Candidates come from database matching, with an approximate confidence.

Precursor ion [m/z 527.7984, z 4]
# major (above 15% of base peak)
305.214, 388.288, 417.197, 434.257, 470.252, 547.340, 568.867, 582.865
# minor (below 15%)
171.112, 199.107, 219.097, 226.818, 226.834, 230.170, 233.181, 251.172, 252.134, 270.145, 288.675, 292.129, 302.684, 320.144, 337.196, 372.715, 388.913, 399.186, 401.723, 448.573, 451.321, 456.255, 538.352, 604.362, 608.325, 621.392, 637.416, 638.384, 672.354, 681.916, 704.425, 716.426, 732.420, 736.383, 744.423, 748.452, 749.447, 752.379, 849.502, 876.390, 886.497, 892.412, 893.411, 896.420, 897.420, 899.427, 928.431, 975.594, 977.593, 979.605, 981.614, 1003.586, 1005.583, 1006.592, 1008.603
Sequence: [TMTpro]-RDPEHIYQQVSK[TMTpro], probability 0.90
PTMs: a TMTpro tag on the N-terminus and a TMTpro tag on K12; Monoisotopic mass: 2107.1671 Da; Precursor error: -1.2 ppm; Bond coverage: 8 of 11; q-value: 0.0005; Neutral mass: 2107.164 Da; Order taken from the database: R1-D2, P3-E4, I6-Y7
Peak identities: y1 451.321; y2 538.352; y3 637.416; b2++ 288.675; b4++ 401.723; b5++ 470.252; b7++ 608.325; b8++ 672.354; b8+++ 448.573; b9++ 736.383; y4-NH3 748.452; whole tag 305.214

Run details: The digest was prepared with trypsin. Instrument: Orbitrap Fusion Lumos.